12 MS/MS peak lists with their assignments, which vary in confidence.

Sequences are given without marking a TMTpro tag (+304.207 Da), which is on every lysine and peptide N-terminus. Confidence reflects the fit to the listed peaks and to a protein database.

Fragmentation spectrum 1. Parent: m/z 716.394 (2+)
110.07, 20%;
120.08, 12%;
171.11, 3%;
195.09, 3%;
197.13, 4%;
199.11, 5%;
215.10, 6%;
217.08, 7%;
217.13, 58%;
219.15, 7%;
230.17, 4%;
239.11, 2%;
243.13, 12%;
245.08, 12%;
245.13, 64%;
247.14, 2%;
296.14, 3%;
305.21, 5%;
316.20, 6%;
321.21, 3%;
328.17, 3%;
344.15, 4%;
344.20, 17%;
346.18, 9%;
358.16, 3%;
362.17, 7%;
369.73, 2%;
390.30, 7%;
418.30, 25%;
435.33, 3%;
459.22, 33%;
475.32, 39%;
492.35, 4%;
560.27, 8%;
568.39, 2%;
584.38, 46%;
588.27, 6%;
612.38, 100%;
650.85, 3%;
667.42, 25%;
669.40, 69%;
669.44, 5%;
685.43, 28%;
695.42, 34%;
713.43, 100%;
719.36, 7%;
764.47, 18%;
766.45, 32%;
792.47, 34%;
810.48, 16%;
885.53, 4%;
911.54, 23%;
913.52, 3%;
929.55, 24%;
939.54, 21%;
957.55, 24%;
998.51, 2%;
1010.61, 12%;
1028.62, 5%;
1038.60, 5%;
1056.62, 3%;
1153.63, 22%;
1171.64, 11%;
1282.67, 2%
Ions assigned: 719.36 = y6, 418.30 = b1 +L, 475.32 = b2 +G, 612.38 = b3 +H, 713.43 = b4 +T, 810.48 = b5 +P, 957.55 = b6 +F, 1056.62 = b7 +V, 1171.64 = b8 +D, 650.85 = b9²⁺ +E, 243.13 = y2-H2O, 358.16 = y3-H2O, 695.42 = b4-H2O, 792.47 = b5-H2O, 939.54 = b6-H2O, 1038.60 = b7-H2O, 1153.63 = b8-H2O, 1282.67 = b9-H2O, 390.30 = a1, 584.38 = a3, 685.43 = a4, 929.55 = a6, 1028.62 = a7, 171.11 = internal-TP-CO, 195.09 = internal-GH, 199.11 = internal-TP, 215.10 = internal-VD, 217.08 = internal-DE-CO, 217.13 = internal-PF-CO, 219.15 = internal-FV-CO, 239.11 = internal-HT, 245.08 = internal-DE, 245.13 = internal-PF, 247.14 = internal-FV, 296.14 = internal-GHT, 328.17 = internal-TPF-H2O, 344.15 = internal-VDE, 344.20 = internal-PFV, 346.18 = internal-TPF, 362.17 = internal-FVD, 459.22 = internal-PFVD, 588.27 = internal-PFVDE, 110.07 = immonium H, 120.08 = immonium F, 305.21 = whole tag
Ranking:
* LGHTPFVDEL | 0.99
Cleavages seen: 9 of 9; Observed mass: 1430.773 Da

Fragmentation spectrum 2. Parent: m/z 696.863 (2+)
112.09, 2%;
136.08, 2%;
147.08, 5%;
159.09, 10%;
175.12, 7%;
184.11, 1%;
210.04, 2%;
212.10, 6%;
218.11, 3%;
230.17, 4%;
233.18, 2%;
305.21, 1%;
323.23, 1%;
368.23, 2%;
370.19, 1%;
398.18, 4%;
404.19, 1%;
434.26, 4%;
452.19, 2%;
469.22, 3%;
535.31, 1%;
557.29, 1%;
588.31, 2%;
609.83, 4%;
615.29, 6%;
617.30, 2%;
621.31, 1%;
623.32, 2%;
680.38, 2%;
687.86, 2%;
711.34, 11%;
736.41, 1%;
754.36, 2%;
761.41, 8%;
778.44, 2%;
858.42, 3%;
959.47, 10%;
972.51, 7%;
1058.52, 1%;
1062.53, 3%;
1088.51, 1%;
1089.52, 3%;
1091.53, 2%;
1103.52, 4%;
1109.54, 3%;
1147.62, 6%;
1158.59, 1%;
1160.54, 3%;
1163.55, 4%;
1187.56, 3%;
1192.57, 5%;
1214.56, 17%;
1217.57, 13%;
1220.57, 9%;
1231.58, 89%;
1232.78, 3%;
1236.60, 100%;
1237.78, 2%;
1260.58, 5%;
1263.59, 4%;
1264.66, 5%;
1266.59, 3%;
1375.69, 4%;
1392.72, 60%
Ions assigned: 147.08 = y1 +Q, 218.11 = y2 +A, 404.19 = y3 +W, 615.29 = y5 +PN, 858.42 = y7 +SR, 959.47 = y8 +T, 434.26 = b1 +E, 535.31 = b2 +T, 778.44 = b4 +SR, 588.31 = b7²⁺ +PNW, 754.36 = y6-NH3, 761.41 = b4-NH3, 972.51 = b6-NH3, 1158.59 = b7-NH3, 687.86 = prec-H2O²⁺, 1392.72 = prec, 112.09 = immonium R-NH3, 159.09 = immonium W, 305.21 = whole tag
Ranking:
* ETSRPNWAQ | 0.80
Observed mass: 1391.711 Da

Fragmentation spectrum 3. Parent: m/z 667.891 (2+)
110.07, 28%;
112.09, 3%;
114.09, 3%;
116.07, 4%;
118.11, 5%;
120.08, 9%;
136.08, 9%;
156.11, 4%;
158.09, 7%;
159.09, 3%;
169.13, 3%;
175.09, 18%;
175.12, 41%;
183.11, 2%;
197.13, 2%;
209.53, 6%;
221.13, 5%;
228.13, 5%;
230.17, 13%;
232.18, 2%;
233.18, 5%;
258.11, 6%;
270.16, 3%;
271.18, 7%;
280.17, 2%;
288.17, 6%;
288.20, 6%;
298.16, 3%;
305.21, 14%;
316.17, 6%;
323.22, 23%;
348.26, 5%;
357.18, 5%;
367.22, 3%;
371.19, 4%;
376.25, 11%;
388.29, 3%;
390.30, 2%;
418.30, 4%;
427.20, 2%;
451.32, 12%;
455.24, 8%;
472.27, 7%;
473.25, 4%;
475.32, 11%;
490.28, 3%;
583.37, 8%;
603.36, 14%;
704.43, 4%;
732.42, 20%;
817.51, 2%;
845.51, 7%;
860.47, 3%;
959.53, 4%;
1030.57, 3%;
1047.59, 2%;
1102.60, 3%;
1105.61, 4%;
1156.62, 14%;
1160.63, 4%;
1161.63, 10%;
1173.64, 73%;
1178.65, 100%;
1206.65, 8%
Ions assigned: 175.12 = y1 +R, 288.20 = y2 +L, 490.28 = y3 +W(ox), 603.36 = y4 +L, 860.47 = y6 +QE, 959.53 = y7 +V, 376.25 = b1 +A, 475.32 = b2 +V, 732.42 = b4 +QE, 845.51 = b5 +L, 1047.59 = b6 +W(ox), 158.09 = y1-NH3, 271.18 = y2-NH3, 472.27 = y3-H2O, 473.25 = y3-NH3, 348.26 = a1, 704.43 = a4, 817.51 = a5, 357.18 = internal-VQE, 371.19 = internal-QEL, 112.09 = immonium R-NH3, 159.09 = immonium W, 305.21 = whole tag
Ranking:
* AVQELW(ox)LR | 0.90
Cleavages seen: 6 of 7; Observed mass: 1333.767 Da

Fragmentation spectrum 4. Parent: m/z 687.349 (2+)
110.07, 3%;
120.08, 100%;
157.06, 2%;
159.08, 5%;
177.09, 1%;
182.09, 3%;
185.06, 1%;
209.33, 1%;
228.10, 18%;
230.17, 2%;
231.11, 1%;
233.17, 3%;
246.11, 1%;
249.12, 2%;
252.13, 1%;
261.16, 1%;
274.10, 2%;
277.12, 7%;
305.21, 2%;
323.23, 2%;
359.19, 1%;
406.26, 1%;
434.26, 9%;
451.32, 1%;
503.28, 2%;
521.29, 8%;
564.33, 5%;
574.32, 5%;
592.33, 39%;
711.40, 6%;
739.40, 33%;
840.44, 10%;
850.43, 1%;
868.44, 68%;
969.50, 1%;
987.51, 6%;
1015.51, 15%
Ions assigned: 177.09 = y2 +SA, 246.11 = y3 +S(-h2o), 359.19 = y4 +L, 434.26 = b1 +E, 521.29 = b2 +S, 592.33 = b3 +A, 739.40 = b4 +F, 868.44 = b5 +E, 1015.51 = b6 +F, 159.08 = y2-H2O, 228.10 = y3-H2O, 503.28 = b2-H2O, 574.32 = b3-H2O, 850.43 = b5-H2O, 406.26 = a1, 564.33 = a3, 711.40 = a4, 840.44 = a5, 987.51 = a6, 157.06 = internal-S(-h2o)S, 233.17 = internal-FL-CO, 249.12 = internal-FE-CO, 261.16 = internal-FL, 277.12 = internal-FE, 120.08 = immonium F, 305.21 = whole tag
Ranking:
* ESAFEFLS(-h2o)SA | 0.65
* ESAFEFLSS(-h2o)A | 0.25
Observed mass: 1372.683 Da

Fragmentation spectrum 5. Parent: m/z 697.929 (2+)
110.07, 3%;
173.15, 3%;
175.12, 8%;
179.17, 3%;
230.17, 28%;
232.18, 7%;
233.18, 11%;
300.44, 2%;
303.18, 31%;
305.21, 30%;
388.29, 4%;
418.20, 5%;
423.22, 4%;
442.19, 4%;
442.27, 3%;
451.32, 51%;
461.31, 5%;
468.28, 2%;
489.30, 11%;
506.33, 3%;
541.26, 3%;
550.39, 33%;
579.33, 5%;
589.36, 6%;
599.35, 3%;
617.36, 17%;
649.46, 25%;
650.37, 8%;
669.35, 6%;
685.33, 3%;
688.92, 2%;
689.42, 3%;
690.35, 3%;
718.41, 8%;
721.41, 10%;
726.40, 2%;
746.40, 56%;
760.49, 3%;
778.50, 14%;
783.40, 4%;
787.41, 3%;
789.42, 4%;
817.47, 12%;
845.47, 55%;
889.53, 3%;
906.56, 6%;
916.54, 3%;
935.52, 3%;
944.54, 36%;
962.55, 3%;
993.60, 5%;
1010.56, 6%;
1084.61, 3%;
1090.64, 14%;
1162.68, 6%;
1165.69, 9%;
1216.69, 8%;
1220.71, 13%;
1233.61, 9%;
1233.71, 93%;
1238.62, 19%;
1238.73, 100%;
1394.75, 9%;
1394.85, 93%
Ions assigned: 451.32 = y1 +K, 550.39 = y2 +V, 649.46 = y3 +V, 778.50 = y4 +E, 906.56 = y5 +Q, 993.60 = y6 +S, 489.30 = b2 +PS, 617.36 = b3 +Q, 746.40 = b4 +E, 845.47 = b5 +V, 944.54 = b6 +V, 760.49 = y4-H2O, 889.53 = y5-NH3, 599.35 = b3-H2O, 461.31 = a2, 589.36 = a3, 718.41 = a4, 817.47 = a5, 916.54 = a6, 688.92 = prec-H2O²⁺, 689.42 = prec-NH3²⁺, 1394.85 = prec, 305.21 = whole tag
Ranking:
* PSQEVVK | 0.99
Cleavages seen: 6 of 6; Observed mass: 1393.843 Da

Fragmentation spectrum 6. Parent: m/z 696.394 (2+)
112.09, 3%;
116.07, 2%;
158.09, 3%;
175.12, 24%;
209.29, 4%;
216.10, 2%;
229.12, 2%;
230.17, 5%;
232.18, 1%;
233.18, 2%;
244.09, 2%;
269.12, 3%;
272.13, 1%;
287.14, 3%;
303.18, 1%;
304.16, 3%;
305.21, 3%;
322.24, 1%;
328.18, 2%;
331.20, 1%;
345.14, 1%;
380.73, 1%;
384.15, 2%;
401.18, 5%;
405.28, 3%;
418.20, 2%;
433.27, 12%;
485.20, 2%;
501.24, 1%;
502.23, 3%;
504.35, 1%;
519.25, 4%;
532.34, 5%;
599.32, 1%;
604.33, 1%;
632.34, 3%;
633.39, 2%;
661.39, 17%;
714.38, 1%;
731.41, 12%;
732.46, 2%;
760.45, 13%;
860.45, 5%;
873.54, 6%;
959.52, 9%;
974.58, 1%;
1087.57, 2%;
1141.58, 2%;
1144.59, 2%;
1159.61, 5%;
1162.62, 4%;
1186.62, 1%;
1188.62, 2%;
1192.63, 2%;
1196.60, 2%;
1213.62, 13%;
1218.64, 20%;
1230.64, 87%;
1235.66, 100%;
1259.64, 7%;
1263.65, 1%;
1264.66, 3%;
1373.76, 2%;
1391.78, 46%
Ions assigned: 175.12 = y1 +R, 304.16 = y2 +Q(deam), 418.20 = y3 +N, 519.25 = y4 +T, 632.34 = y5 +L, 731.41 = y6 +V, 860.45 = y7 +E, 959.52 = y8 +V, 433.27 = b1 +Q, 532.34 = b2 +V, 661.39 = b3 +E, 760.45 = b4 +V, 873.54 = b5 +L, 974.58 = b6 +T, 158.09 = y1-NH3, 287.14 = y2-NH3, 401.18 = y3-NH3, 501.24 = y4-H2O, 502.23 = y4-NH3, 714.38 = y6-NH3, 405.28 = a1, 504.35 = a2, 633.39 = a3, 732.46 = a4, 1391.78 = prec, 345.14 = internal-TNQ(deam), 112.09 = immonium R-NH3, 305.21 = whole tag
Ranking:
* QVEVLTNQ(deam)R | 0.99
Cleavages seen: 8 of 8; Observed mass: 1390.773 Da

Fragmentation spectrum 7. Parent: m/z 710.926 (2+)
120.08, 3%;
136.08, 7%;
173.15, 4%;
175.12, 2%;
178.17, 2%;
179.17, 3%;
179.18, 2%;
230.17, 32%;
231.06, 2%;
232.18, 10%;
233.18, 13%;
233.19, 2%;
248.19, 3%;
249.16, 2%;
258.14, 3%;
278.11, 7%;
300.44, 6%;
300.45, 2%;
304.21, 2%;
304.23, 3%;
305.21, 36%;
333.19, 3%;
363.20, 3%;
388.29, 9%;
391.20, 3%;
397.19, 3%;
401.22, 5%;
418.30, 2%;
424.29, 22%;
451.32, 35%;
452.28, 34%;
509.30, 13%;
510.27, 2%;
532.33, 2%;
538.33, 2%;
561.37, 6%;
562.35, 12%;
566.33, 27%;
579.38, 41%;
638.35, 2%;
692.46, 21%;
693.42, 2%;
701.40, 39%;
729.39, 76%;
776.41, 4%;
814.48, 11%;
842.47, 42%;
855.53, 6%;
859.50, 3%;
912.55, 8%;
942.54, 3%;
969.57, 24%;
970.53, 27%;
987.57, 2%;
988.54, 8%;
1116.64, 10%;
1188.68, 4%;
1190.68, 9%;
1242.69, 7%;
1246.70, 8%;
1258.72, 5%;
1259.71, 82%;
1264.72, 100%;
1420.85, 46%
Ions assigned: 451.32 = y1 +K, 579.38 = y2 +Q, 692.46 = y3 +I, 855.53 = y4 +Y, 912.55 = y5 +G, 969.57 = y6 +G, 452.28 = b1 +F, 509.30 = b2 +G, 566.33 = b3 +G, 729.39 = b4 +Y, 842.47 = b5 +I, 970.53 = b6 +Q, 561.37 = y2-H2O, 562.35 = y2-NH3, 424.29 = a1, 538.33 = a3, 701.40 = a4, 814.48 = a5, 942.54 = a6, 1420.85 = prec, 278.11 = internal-GGY, 391.20 = internal-GGYI, 120.08 = immonium F, 136.08 = immonium Y, 305.21 = whole tag
Ranking:
* FGGYIQK | 0.99
Cleavages seen: 6 of 6; Observed mass: 1419.837 Da

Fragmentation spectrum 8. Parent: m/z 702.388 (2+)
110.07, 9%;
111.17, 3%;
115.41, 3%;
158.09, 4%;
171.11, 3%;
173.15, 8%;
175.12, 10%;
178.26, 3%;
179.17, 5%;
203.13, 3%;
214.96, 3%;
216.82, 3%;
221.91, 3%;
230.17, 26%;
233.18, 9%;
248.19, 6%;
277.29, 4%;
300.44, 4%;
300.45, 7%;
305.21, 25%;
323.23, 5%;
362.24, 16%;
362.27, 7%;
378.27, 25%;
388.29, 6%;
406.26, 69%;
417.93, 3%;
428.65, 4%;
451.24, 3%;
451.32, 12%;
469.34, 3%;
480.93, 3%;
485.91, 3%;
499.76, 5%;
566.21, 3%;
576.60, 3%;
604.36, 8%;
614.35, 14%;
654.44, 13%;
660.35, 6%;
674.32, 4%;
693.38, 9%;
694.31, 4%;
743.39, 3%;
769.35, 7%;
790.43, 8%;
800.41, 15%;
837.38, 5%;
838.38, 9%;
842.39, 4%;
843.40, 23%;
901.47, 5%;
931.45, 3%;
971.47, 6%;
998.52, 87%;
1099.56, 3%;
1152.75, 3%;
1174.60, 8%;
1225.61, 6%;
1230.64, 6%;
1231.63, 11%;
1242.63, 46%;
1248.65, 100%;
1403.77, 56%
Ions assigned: 451.32 = y1 +K, 614.35 = y2 +M(diox), 743.39 = y3 +E, 800.41 = y4 +G, 901.47 = y5 +T, 451.24 = y5²⁺, 998.52 = y6 +P, 499.76 = y6²⁺, 406.26 = b1 +T, 604.36 = b3 +PT, 790.43 = b5 +GE, 378.27 = a1, 693.38 = prec-H2O²⁺, 1403.77 = prec, 305.21 = whole tag
Ranking:
* TPTGEM(diox)K | 0.90
Cleavages seen: 6 of 6; Observed mass: 1402.761 Da

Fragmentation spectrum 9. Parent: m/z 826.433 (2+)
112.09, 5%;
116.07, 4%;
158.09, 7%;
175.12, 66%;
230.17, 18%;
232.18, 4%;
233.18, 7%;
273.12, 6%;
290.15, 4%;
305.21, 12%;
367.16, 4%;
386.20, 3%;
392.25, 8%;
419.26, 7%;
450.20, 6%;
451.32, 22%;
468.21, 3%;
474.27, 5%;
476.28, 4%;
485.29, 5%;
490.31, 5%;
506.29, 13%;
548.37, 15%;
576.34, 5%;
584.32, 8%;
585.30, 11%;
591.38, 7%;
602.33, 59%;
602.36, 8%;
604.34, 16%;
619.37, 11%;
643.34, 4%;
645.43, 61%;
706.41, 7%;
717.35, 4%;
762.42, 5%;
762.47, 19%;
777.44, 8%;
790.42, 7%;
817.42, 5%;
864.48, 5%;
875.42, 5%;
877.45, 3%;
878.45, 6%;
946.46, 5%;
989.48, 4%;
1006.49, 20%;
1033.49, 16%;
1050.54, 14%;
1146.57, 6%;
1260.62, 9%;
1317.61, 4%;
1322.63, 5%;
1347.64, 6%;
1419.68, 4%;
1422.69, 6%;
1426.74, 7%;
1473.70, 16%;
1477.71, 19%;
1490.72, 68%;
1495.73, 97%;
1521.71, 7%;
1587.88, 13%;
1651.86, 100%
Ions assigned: 175.12 = y1 +R, 290.15 = y2 +D, 474.27 = y4 +AL, 602.33 = y5 +Q, 717.35 = y6 +D, 875.42 = y8 +SA, 946.46 = y9 +A, 1033.49 = y10 +S, 1146.57 = y11 +I, 1260.62 = y12 +N, 392.25 = b1 +S, 506.29 = b2 +N, 619.37 = b3 +I, 706.41 = b4 +S, 777.44 = b5 +A, 864.48 = b6 +S, 1050.54 = b8 +AD, 158.09 = y1-NH3, 273.12 = y2-NH3, 386.20 = y3-NH3, 584.32 = y5-H2O, 585.30 = y5-NH3, 591.38 = a3, 817.42 = prec-H2O²⁺, 1651.86 = prec, 112.09 = immonium R-NH3, 305.21 = whole tag
Ranking:
* SNISASADQALDR | 0.99
Cleavages seen: 11 of 12; Observed mass: 1650.851 Da

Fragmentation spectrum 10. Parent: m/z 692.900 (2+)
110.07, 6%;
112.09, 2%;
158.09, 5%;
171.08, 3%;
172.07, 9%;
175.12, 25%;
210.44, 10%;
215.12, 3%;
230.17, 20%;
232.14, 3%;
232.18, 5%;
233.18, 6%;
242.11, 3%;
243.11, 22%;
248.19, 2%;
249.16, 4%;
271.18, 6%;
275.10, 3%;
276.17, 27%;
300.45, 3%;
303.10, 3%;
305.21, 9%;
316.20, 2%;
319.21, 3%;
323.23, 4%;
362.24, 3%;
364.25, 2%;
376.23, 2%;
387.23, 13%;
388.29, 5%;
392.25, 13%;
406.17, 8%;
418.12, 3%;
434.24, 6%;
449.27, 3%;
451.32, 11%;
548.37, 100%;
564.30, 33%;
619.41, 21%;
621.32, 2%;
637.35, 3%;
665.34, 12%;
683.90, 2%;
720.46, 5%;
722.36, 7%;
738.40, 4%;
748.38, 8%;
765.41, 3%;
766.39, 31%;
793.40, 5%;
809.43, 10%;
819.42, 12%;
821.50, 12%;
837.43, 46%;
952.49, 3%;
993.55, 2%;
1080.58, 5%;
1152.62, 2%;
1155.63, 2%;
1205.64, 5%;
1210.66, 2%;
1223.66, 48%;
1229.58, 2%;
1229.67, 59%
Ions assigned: 451.32 = y1 +K, 548.37 = y2 +P, 619.41 = y3 +A, 720.46 = y4 +T, 821.50 = y5 +T, 993.55 = y7 +GD, 392.25 = b1 +S, 449.27 = b2 +G, 564.30 = b3 +D, 665.34 = b4 +T, 766.39 = b5 +T, 837.43 = b6 +A, 748.38 = b5-H2O, 819.42 = b6-H2O, 364.25 = a1, 637.35 = a4, 738.40 = a5, 809.43 = a6, 683.90 = prec-H2O²⁺, 305.21 = whole tag
Ranking:
* SGDTTAPK | 0.99
Cleavages seen: 7 of 7; Observed mass: 1383.785 Da

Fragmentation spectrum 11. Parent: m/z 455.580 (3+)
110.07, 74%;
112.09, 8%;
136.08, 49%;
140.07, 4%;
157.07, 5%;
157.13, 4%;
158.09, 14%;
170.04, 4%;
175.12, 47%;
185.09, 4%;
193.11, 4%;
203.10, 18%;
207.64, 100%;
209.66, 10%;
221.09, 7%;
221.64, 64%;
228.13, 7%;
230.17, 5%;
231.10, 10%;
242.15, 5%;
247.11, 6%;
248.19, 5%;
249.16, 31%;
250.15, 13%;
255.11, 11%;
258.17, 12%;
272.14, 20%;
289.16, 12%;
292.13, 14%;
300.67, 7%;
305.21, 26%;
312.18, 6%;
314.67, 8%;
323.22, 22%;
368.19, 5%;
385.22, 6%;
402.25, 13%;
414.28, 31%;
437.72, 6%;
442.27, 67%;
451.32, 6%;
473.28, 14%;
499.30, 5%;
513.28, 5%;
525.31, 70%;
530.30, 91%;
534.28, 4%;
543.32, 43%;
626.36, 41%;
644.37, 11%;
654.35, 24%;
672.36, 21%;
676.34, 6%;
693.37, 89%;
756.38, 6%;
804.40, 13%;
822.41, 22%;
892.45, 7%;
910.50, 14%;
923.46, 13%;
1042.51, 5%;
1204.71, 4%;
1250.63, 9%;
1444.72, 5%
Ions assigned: 175.12 = y1 +R, 289.16 = y2 +N, 402.25 = y3 +L, 473.28 = y4 +A, 530.30 = y5 +G, 693.37 = y6 +Y, 822.41 = y7 +E, 923.46 = y8 +T, 442.27 = b1 +H, 221.64 = b1²⁺, 543.32 = b2 +T, 672.36 = b3 +E, 892.45 = b5 +YG, 158.09 = y1-NH3, 272.14 = y2-NH3, 385.22 = y3-NH3, 513.28 = y5-NH3, 676.34 = y6-NH3, 804.40 = y7-H2O, 525.31 = b2-H2O, 654.35 = b3-H2O, 437.72 = b5-H2O²⁺, 414.28 = a1, 644.37 = a3, 203.10 = internal-TE-CO, 221.09 = internal-YG, 228.13 = internal-LN, 231.10 = internal-TE, 242.15 = internal-GAL, 292.13 = internal-YGA, 110.07 = immonium H, 112.09 = immonium R-NH3, 136.08 = immonium Y, 305.21 = whole tag
Ranking:
* HTEYGALNR | 0.99
Cleavages seen: 8 of 8; Observed mass: 1363.718 Da

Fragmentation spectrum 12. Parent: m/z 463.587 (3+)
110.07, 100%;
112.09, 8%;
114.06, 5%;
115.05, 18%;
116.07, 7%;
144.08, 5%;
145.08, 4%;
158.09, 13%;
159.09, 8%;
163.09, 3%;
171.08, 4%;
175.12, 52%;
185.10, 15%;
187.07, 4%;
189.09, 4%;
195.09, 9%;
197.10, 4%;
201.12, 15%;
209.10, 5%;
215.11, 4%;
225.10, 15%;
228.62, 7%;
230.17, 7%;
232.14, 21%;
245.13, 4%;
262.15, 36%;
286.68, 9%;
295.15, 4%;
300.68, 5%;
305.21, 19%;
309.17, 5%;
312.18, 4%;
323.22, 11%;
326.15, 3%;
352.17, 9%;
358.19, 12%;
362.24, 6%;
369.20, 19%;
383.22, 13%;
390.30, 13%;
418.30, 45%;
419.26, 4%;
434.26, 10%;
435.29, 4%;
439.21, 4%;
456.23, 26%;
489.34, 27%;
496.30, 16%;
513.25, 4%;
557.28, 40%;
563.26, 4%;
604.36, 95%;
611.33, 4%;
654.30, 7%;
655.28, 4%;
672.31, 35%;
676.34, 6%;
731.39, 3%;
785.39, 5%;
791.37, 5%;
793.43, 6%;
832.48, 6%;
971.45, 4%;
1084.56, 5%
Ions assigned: 175.12 = y1 +R, 232.14 = y2 +G, 369.20 = y3 +H, 185.10 = y3²⁺, 456.23 = y4 +S, 228.62 = y4²⁺, 557.28 = y5 +T, 672.31 = y6 +D, 785.39 = y7 +I, 971.45 = y9 +AD, 418.30 = b1 +L, 489.34 = b2 +A, 604.36 = b3 +D, 832.48 = b5 +ID, 158.09 = y1-NH3, 215.11 = y2-NH3, 352.17 = y3-NH3, 439.21 = y4-NH3, 654.30 = y6-H2O, 655.28 = y6-NH3, 390.30 = a1, 171.08 = internal-TS-H2O, 187.07 = internal-AD, 189.09 = internal-TS, 195.09 = internal-HG, 197.10 = internal-SH-CO, 225.10 = internal-SH, 326.15 = internal-TSH, 110.07 = immonium H, 112.09 = immonium R-NH3, 305.21 = whole tag
Ranking:
* LADIDTSHGR | 0.99
Cleavages seen: 9 of 9; Observed mass: 1387.739 Da

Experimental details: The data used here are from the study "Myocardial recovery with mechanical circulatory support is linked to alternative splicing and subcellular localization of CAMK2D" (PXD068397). The origin of the sample is Homo sapiens. Heart tissue reduced/alkylated (TCEP, chloroacetamide), SP3 Lys-C/trypsin digestion, TiO2 then Fe-NTA phosphopeptide enrichment, TMTpro labelling, high-pH reversed-phase fractionation into 12 fractions, nanoLC C18 on Q Exactive HF-X, DDA top15 HCD. Digest: trypsin. Tandem mass spectra were obtained on Q Exactive HF-X. These are deconvoluted peaks, so an ion of higher charge, the precursor included, can appear at its 1+ m/z.